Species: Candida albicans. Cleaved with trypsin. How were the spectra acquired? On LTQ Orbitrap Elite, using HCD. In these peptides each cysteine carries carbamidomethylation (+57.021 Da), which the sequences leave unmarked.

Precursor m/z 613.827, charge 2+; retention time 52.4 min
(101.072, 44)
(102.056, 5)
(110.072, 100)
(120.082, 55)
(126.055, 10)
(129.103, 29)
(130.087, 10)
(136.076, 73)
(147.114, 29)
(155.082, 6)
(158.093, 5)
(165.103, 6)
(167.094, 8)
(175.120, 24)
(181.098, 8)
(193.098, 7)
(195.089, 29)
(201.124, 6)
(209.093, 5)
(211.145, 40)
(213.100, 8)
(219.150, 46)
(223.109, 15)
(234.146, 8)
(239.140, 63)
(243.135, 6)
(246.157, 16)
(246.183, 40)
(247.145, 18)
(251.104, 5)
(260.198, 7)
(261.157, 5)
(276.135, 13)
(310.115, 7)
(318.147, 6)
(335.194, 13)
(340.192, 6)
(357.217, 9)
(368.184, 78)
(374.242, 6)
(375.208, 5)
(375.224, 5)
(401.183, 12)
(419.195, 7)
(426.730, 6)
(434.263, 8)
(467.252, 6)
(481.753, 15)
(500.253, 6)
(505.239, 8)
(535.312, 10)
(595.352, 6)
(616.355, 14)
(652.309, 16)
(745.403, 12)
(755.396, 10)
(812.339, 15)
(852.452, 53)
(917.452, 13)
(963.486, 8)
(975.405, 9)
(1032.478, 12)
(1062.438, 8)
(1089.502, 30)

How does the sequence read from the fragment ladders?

For precursor m/z 613.827 and charge 2+: neutral mass 1225.639 Da.

y series (read from the C-terminus; start 19.018, water plus a proton):
y1 147.114: +128.096 = K
y2 234.146: +87.032 = S
y3 335.194: +101.048 = T
y4 434.263: +99.069 = V
y5 535.312: +101.049 = T
y7 755.396: +220.084 = a gap consistent with G + Y
y8 852.452: +97.056 = P
Delta mass, final y ion to intact peptide (MH+): 374.19 = a gap, not read here

b ladder, starting at 1.007 for a proton, read from the N-terminus:
b2 247.145: +246.138 = a gap consistent with F + V
b3 375.208: +128.063 = Q

Putting the steps together: [246.138 Da]QP[220.084 Da]TVTSK. This is not a full sequence.

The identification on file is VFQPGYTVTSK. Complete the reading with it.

246.138 Da is VF, whose residues add up to 246.137.
220.084 Da is GY, whose residues add up to 220.085.
The whole peptide comes to 1225.634 Da, against 1225.639 measured.

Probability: 99%
Peak labels: 101.072 = immonium Q; 120.082 = immonium F; 129.103 = y1-H2O; 130.087 = y1-NH3; 136.076 = immonium Y; 147.114 = y1; 219.150 = a2; 234.146 = y2; 247.145 = b2; 318.147 = int(PGY); 335.194 = y3; 375.208 = b3; 419.195 = int(PGYT); 426.730 = y8++; 434.263 = y4; 481.753 = y9-H2O++; 535.312 = y5; 755.396 = y7; 852.452 = y8; 963.486 = y9-NH3
Likely co-fragmented peptide: YSYCFSNER, 2+, precursor 613.26. Ions: 175.120 = y1; 251.104 = b2; 505.239 = y4; 652.309 = y5; 812.339 = y6; 975.405 = y7; 1062.438 = y8